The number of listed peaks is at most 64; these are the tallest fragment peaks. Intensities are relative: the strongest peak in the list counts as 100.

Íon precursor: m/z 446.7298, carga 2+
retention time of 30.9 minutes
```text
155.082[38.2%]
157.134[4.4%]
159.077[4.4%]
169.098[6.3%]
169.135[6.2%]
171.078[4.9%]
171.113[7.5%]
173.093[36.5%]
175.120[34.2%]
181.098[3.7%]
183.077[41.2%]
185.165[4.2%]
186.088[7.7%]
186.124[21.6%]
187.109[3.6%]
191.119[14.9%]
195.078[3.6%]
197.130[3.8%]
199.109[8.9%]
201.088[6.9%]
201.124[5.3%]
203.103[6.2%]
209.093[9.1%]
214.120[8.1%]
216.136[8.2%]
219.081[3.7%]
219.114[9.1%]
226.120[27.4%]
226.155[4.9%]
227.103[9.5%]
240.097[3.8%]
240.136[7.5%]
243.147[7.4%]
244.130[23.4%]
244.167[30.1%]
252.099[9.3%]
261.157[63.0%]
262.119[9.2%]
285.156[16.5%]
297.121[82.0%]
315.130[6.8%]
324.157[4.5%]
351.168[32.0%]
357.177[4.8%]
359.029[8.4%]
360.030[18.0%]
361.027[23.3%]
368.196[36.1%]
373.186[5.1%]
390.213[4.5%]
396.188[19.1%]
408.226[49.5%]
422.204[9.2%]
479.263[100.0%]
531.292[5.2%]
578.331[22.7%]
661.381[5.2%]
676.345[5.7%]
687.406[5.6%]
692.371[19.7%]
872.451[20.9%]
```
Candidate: EANVAFNK
How sure: 0.99
Mods: none | Calculated monoisotopic mass: 891.4450 Da | Error: +0.0 ppm | Explained intensity: 58% | Backbone bonds with an ion: 5 of 7 | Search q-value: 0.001 | Protein match: Dihydrolipoyl dehydrogenase (LPD, B8LBI2) | Stretches of unproven order: E1-A2, N7-K8
Fragment assignments: 171.11 -> VA internal, 173.09 -> a2, 183.08 -> b2-H2O, 186.09 -> AN internal, 186.12 -> NV-CO internal, 191.12 -> AF-CO internal, 201.09 -> b2, 214.12 -> NV internal, 219.11 -> AF internal, 240.14 -> y4++, 243.15 -> y2-H2O, 244.13 -> y2-NH3, 261.16 -> y2, 262.12 -> FN internal, 285.16 -> ANV internal, 297.12 -> b3-H2O, 315.13 -> b3, 390.21 -> y3-H2O, 396.19 -> b4-H2O, 408.23 -> y3, 479.26 -> y4, 578.33 -> y5, 692.37 -> y6

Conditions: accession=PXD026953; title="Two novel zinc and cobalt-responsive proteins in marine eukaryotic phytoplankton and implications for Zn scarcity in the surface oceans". Recorded for this sample: organism: Thalassiosira pseudonana; strain: CCMP1335; material: whole cells; treatment: cobalt added (no zinc); time: log phase; medium: EDTA-buffered trace metal seawater medium. Proteolytic enzyme: trypsin. Tandem mass spectra were obtained on Q Exactive.